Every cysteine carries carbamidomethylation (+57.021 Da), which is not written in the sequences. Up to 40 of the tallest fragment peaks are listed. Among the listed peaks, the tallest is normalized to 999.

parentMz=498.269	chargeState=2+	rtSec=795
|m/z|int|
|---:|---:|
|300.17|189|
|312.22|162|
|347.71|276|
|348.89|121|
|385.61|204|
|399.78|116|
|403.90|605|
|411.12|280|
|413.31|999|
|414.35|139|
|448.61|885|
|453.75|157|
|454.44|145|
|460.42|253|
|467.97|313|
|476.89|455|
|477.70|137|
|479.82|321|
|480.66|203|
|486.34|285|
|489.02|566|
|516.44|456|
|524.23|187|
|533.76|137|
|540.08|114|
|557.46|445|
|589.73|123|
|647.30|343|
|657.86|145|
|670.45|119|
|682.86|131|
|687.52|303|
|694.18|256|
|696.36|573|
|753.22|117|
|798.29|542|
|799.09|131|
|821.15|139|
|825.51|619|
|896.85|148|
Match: VAEGDIVHR - 0.99
Formula: C42H70N14O14; Theoretical neutral mass: 994.5196 Da; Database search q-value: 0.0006; Protein's organism: Trichococcus patagoniensis; Order taken from the database: G4-D5, H8-R9
Peak identities:
413.31: y7²⁺
448.61: y8²⁺
825.51: y7
696.36: y6
489.02: parent-H2O²⁺
411.12: y3
300.17: b3
524.23: y4
312.22: y2

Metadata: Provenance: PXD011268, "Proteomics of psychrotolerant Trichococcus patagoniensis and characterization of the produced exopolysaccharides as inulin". Sample source (organism): Trichococcus patagoniensis. Sample details: strain: DSM 18806T; material: cells; treatment: growth at 30 °C; extract: French press lysate, in-gel tryptic digest; fraction: gel slice d. Peptides were produced with trypsin as the protease. Fragmentation was carried out by CID, with LTQ Orbitrap as the instrument. Fragment m/z values are accurate only to about 0.5.